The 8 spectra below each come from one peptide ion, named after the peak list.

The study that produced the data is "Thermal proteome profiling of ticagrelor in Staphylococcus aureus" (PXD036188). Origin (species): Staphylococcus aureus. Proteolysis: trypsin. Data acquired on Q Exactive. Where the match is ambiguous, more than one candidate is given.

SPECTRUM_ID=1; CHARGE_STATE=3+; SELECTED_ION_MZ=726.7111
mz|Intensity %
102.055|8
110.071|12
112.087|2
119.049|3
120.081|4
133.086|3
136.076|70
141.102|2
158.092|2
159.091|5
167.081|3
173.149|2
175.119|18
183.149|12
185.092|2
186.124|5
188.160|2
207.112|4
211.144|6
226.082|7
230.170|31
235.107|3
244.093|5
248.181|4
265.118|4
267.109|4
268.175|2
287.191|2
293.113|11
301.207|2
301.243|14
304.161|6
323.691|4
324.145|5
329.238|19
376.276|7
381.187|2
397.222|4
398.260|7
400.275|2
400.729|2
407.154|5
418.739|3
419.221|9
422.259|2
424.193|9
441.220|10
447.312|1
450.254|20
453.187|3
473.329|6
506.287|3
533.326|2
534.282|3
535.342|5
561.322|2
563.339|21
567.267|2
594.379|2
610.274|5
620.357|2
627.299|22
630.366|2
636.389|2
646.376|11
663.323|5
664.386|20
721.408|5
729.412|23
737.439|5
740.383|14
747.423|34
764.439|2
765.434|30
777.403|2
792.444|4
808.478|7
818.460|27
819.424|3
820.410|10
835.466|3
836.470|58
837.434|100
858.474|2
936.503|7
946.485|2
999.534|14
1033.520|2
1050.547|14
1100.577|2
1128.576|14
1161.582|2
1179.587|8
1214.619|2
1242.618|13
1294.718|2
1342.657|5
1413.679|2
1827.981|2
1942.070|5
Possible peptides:
#1 [TMT6plex]-GYITTAYENVPLWHER 0.99
Assigned peaks: 175.119 y1 | 304.161 y2 | 441.220 y3 | 627.299 y4 | 740.383 y5 | 837.434 y6 | 419.221 y6²⁺ | 936.503 y7 | 1050.547 y8 | 1179.587 y9 | 1342.657 y10 | 1413.679 y11 | 287.191 b1 | 450.254 b2 | 563.339 b3 | 664.386 b4 | 765.434 b5 | 836.470 b6 | 999.534 b7 | 1128.576 b8 | 1242.618 b9 | 158.092 y1-NH3 | 424.193 y3-NH3 | 610.274 y4-NH3 | 819.424 y6-H2O | 820.410 y6-NH3 | 1033.520 y8-NH3 | 1161.582 y9-H2O | 663.323 y10-NH3²⁺ | 646.376 b4-H2O | 747.423 b5-H2O | 818.460 b6-H2O | 422.259 a2 | 535.342 a3 | 636.389 a4 | 737.439 a5 | 808.478 a6 | 1100.577 a8 | 1214.619 a9 | 183.149 internal PL-CO | 207.112 internal AY-CO | 211.144 internal PL | 226.082 internal EN-H2O | 235.107 internal AY | 244.093 internal EN | 265.118 internal YE-CO | 267.109 internal HE | 293.113 internal YE | 324.145 internal WH | 397.222 internal PLW | 407.154 internal YEN | 453.187 internal WHE | 534.282 internal PLWH | 102.055 E immonium | 110.071 H immonium | 112.087 R-NH3 immonium | 136.076 Y immonium | 159.091 W immonium | 230.170 intact tag

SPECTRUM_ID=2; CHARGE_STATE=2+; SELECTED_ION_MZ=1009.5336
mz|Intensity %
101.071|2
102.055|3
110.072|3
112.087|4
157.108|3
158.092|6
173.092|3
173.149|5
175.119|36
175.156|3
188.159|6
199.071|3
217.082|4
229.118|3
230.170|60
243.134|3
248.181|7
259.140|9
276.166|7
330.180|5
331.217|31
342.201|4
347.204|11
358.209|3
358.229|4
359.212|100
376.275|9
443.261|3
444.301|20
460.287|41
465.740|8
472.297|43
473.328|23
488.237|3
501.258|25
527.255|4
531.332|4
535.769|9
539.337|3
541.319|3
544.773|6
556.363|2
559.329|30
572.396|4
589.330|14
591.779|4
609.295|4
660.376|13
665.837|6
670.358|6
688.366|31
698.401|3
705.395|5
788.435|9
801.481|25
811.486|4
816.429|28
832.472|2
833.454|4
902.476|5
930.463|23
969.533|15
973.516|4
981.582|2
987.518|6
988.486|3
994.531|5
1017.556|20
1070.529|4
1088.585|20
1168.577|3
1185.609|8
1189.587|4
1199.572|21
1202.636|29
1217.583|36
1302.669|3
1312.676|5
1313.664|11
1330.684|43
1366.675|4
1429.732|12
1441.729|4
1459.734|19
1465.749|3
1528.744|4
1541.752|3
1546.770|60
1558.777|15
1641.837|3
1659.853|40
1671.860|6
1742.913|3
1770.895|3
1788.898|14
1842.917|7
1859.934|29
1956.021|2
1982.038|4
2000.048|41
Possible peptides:
#1 [TMT6plex]-EISEQNASELVELATR 0.99
Assigned peaks: 175.119 y1 | 276.166 y2 | 347.204 y3 | 460.287 y4 | 589.330 y5 | 801.481 y7 | 1017.556 y9 | 1088.585 y10 | 1202.636 y11 | 1459.734 y13 | 1546.770 y14 | 1659.853 y15 | 359.212 b1 | 472.297 b2 | 559.329 b3 | 688.366 b4 | 816.429 b5 | 930.463 b6 | 1217.583 b9 | 1429.732 b11 | 1558.777 b12 | 1671.860 b13 | 1742.913 b14 | 157.108 y1-H2O | 158.092 y1-NH3 | 259.140 y2-NH3 | 330.180 y3-NH3 | 443.261 y4-NH3 | 1185.609 y11-NH3 | 1441.729 y13-H2O | 1641.837 y15-H2O | 541.319 b3-H2O | 670.358 b4-H2O | 1070.529 b8-H2O | 1199.572 b9-H2O | 1541.752 b12-NH3 | 331.217 a1 | 444.301 a2 | 531.332 a3 | 660.376 a4 | 788.435 a5 | 902.476 a6 | 1189.587 a9 | 173.092 internal AT | 199.071 internal SE-H2O | 217.082 internal SE | 229.118 internal VE | 243.134 internal EL | 342.201 internal ELV | 101.071 Q immonium | 102.055 E immonium | 112.087 R-NH3 immonium | 230.170 intact tag

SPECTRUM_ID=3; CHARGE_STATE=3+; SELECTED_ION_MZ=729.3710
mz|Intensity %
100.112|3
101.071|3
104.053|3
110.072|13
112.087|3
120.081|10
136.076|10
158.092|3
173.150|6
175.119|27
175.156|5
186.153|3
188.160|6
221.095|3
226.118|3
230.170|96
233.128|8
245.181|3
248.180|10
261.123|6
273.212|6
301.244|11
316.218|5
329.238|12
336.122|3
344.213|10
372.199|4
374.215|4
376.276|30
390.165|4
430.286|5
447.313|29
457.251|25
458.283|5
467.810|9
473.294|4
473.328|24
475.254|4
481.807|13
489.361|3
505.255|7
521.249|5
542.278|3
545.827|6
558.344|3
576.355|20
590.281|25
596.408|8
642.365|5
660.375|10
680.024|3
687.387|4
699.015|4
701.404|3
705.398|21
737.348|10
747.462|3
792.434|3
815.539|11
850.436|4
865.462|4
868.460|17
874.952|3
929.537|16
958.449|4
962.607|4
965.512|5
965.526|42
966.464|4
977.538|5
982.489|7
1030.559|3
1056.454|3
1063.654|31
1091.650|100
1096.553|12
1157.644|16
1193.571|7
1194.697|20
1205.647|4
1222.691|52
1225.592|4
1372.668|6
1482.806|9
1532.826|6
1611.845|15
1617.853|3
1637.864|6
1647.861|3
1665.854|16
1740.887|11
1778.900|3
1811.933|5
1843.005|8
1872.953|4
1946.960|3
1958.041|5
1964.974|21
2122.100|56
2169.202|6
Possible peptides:
#1 [TMT6plex]-NMDFLDIDK[TMT6plex]DM[Oxidation]AQR 0.90
Assigned peaks: 175.119 y1 | 374.215 y3 | 521.249 y4 | 344.213 b1 | 475.254 b2 | 590.281 b3 | 737.348 b4 | 850.436 b5 | 1193.571 b8 | 1665.854 b10 | 158.092 y1-NH3 | 457.251 y4-CH4SO | 929.537 y6-CH4SO | 1157.644 y8-CH4SO | 1647.861 y12-CH4SO | 1778.900 y13-CH4SO | 1532.826 b9-H2O | 316.218 a1 | 1637.864 a10 | 101.071 Q immonium | 104.053 M immonium | 112.087 R-NH3 immonium | 120.081 F immonium | 230.170 intact tag

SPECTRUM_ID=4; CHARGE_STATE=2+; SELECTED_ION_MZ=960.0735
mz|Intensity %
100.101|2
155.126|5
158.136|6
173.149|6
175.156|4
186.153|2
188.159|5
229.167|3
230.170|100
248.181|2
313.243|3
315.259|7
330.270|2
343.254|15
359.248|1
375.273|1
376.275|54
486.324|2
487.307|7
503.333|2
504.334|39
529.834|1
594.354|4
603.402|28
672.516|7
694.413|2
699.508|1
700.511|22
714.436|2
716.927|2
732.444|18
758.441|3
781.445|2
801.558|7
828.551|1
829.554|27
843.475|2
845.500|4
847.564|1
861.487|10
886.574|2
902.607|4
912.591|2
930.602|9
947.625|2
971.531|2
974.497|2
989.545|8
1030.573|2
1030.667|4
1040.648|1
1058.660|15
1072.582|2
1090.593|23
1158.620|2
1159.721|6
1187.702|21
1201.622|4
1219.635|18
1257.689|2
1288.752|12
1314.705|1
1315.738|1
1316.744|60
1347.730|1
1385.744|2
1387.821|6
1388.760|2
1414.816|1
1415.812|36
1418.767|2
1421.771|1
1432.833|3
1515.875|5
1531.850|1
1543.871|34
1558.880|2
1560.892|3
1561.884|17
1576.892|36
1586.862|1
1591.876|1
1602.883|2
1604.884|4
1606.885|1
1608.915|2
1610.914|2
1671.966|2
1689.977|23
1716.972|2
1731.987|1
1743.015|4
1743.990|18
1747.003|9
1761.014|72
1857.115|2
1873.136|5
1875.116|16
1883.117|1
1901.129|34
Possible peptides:
#1 [TMT6plex]-LK[TMT6plex]ETQEEVQK[TMT6plex] 0.99
Assigned peaks: 376.275 y1 | 504.334 y2 | 603.402 y3 | 732.444 y4 | 861.487 y5 | 989.545 y6 | 1090.593 y7 | 1219.635 y8 | 1576.892 y9 | 343.254 b1 | 700.511 b2 | 829.554 b3 | 930.602 b4 | 1058.660 b5 | 529.834 b5²⁺ | 1187.702 b6 | 594.354 b6²⁺ | 1316.744 b7 | 1415.812 b8 | 1543.871 b9 | 359.248 y1-NH3 | 486.324 y2-H2O | 487.307 y2-NH3 | 714.436 y4-H2O | 843.475 y5-H2O | 971.531 y6-H2O | 1072.582 y7-H2O | 1201.622 y8-H2O | 1558.880 y9-H2O | 912.591 b4-H2O | 1040.648 b5-H2O | 315.259 a1 | 672.516 a2 | 801.558 a3 | 902.607 a4 | 1030.667 a5 | 1288.752 a7 | 1387.821 a8 | 1515.875 a9 | 230.170 intact tag

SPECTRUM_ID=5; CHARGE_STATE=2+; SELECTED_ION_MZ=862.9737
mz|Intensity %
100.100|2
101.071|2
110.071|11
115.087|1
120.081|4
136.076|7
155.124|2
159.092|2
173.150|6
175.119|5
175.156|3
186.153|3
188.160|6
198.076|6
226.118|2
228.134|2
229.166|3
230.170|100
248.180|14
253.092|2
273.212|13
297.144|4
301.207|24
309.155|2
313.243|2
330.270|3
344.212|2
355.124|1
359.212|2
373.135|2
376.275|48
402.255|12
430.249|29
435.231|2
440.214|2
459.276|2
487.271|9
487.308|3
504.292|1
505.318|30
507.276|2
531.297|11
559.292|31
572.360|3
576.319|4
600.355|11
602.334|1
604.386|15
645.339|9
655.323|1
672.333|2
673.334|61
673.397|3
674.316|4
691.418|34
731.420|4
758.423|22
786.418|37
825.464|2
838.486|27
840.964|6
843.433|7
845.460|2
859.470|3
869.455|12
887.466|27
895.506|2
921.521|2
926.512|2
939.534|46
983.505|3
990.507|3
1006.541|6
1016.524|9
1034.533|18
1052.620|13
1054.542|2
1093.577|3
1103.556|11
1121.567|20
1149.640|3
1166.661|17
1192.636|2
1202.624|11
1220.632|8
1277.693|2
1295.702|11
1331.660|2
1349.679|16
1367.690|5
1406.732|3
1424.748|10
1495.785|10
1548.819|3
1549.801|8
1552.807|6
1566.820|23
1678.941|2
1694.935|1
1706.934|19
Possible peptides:
#1 [TMT6plex]-AEENITFSVEK[TMT6plex] 0.99
Assigned peaks: 376.275 y1 | 505.318 y2 | 604.386 y3 | 691.418 y4 | 838.486 y5 | 939.534 y6 | 1052.620 y7 | 1166.661 y8 | 1295.702 y9 | 1424.748 y10 | 301.207 b1 | 430.249 b2 | 559.292 b3 | 673.334 b4 | 786.418 b5 | 887.466 b6 | 1034.533 b7 | 1121.567 b8 | 1220.632 b9 | 1349.679 b10 | 487.308 y2-H2O | 921.521 y6-H2O | 1149.640 y8-NH3 | 1277.693 y9-H2O | 1406.732 y10-H2O | 655.323 b4-H2O | 869.455 b6-H2O | 1016.524 b7-H2O | 1103.556 b8-H2O | 1202.624 b9-H2O | 1331.660 b10-H2O | 273.212 a1 | 402.255 a2 | 531.297 a3 | 645.339 a4 | 758.423 a5 | 859.470 a6 | 1006.541 a7 | 1093.577 a8 | 1192.636 a9 | 228.134 internal NI | 355.124 internal EEN-H2O | 373.135 internal EEN | 120.081 F immonium | 230.170 intact tag

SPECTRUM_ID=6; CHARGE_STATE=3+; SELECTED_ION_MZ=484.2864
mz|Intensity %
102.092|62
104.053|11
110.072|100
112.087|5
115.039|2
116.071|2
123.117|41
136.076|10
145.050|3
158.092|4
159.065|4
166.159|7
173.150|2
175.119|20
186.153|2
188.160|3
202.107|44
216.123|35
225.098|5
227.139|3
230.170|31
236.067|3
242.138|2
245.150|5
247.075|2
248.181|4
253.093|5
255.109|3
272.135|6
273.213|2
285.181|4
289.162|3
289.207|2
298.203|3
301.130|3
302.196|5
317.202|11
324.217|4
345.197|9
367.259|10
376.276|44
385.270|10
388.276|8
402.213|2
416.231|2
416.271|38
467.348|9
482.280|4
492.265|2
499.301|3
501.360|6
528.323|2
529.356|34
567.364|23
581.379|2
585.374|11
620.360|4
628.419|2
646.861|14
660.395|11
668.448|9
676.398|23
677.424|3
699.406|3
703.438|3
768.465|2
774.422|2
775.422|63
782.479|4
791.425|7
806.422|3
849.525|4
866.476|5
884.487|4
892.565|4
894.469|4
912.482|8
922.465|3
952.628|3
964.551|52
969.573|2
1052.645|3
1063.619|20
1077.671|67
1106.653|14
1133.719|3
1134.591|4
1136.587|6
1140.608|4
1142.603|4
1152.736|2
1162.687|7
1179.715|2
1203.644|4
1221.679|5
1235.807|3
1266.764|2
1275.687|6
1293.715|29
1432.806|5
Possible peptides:
#1 [TMT6plex]-DFK[TMT6plex]DVVNR 0.90
Assigned peaks: 175.119 y1 | 289.162 y2 | 1106.653 y7 | 345.197 b1 | 492.265 b2 | 849.525 b3 | 964.551 b4 | 1063.619 b5 | 1162.687 b6 | 158.092 y1-NH3 | 272.135 y2-NH3 | 317.202 a1 | 112.087 R-NH3 immonium | 230.170 intact tag

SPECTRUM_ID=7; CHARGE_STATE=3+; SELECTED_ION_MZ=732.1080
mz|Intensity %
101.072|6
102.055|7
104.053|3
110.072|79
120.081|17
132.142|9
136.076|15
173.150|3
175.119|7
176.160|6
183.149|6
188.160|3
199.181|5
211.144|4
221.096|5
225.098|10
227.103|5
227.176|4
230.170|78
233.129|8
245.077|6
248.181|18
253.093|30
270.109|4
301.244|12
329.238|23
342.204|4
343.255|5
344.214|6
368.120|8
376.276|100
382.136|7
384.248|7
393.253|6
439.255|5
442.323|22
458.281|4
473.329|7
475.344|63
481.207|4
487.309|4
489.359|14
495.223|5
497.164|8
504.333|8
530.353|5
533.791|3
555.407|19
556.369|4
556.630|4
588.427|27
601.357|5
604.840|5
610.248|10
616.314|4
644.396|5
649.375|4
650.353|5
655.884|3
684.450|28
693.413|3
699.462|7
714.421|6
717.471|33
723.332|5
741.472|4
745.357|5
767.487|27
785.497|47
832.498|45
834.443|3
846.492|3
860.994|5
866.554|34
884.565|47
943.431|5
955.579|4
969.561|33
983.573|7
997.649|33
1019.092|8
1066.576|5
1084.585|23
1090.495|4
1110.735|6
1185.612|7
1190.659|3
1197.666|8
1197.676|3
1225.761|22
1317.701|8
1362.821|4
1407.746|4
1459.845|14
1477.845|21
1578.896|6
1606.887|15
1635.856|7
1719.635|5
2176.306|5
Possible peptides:
#1 [TMT6plex]-VIIETVLLDHDEIVK[TMT6plex] 0.99
Assigned peaks: 376.276 y1 | 475.344 y2 | 588.427 y3 | 717.471 y4 | 832.498 y5 | 969.561 y6 | 1084.585 y7 | 1197.666 y8 | 655.884 y9²⁺ | 329.238 b1 | 442.323 b2 | 555.407 b3 | 684.450 b4 | 785.497 b5 | 884.565 b6 | 997.649 b7 | 1110.735 b8 | 1225.761 b9 | 1362.821 b10 | 1477.845 b11 | 1606.887 b12 | 699.462 y4-H2O | 1066.576 y7-H2O | 533.791 y7-H2O²⁺ | 767.487 b5-H2O | 866.554 b6-H2O | 1459.845 b11-H2O | 301.244 a1 | 1578.896 a12 | 199.181 internal II-CO | 225.098 internal DH-CO | 227.176 internal II | 245.077 internal DE | 253.093 internal DH | 342.204 internal LLD | 368.120 internal DHD | 382.136 internal HDE | 481.207 internal LDHD | 495.223 internal HDEI | 497.164 internal DHDE | 102.055 E immonium | 110.072 H immonium | 230.170 intact tag

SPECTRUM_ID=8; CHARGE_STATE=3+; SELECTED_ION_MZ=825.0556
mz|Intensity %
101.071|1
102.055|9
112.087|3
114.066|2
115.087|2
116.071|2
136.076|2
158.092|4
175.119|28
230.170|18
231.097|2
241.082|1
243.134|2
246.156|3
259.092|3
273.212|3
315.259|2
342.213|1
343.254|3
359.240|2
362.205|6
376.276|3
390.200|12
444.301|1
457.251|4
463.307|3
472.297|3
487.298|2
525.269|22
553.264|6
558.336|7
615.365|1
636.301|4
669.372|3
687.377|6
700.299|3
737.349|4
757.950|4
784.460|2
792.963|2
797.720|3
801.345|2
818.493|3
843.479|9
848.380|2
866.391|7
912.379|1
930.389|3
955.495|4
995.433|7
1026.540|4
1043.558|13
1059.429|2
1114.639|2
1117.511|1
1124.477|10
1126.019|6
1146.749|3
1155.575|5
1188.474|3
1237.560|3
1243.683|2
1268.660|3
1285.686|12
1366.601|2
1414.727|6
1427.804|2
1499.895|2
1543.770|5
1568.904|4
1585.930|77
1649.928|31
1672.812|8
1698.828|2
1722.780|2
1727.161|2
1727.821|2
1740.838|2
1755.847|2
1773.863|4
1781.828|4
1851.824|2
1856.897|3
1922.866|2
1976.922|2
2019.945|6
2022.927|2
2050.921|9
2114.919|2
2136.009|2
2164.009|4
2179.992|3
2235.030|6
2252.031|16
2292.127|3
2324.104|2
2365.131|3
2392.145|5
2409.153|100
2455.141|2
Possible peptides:
#1 [TMT6plex]-C[Carbamidomethyl]YM[Oxidation]TEEELEAEREAQIAR 0.99
Assigned peaks: 175.119 y1 | 246.156 y2 | 359.240 y3 | 487.298 y4 | 558.336 y5 | 687.377 y6 | 843.479 y7 | 1043.558 y9 | 1285.686 y11 | 1414.727 y12 | 1543.770 y13 | 1672.812 y14 | 1773.863 y15 | 390.200 b1 | 553.264 b2 | 700.299 b3 | 801.345 b4 | 930.389 b5 | 1059.429 b6 | 1188.474 b7 | 2114.919 b15 | 158.092 y1-NH3 | 342.213 y3-NH3 | 669.372 y6-H2O | 955.495 y8-NH3 | 1026.540 y9-NH3 | 1155.575 y10-NH3 | 1268.660 y11-NH3 | 1755.847 y15-H2O | 1856.897 y16-CH4SO | 636.301 b3-CH4SO | 737.349 b4-CH4SO | 866.391 b5-CH4SO | 912.379 b5-H2O | 995.433 b6-CH4SO | 1124.477 b7-CH4SO | 1237.560 b8-CH4SO | 1366.601 b9-CH4SO | 1722.780 b12-CH4SO | 1851.824 b13-CH4SO | 1922.866 b14-CH4SO | 2050.921 b15-CH4SO | 2164.009 b16-CH4SO | 2235.030 b17-CH4SO | 362.205 a1 | 525.269 a2 | 101.071 Q immonium | 102.055 E immonium | 112.087 R-NH3 immonium | 136.076 Y immonium | 230.170 intact tag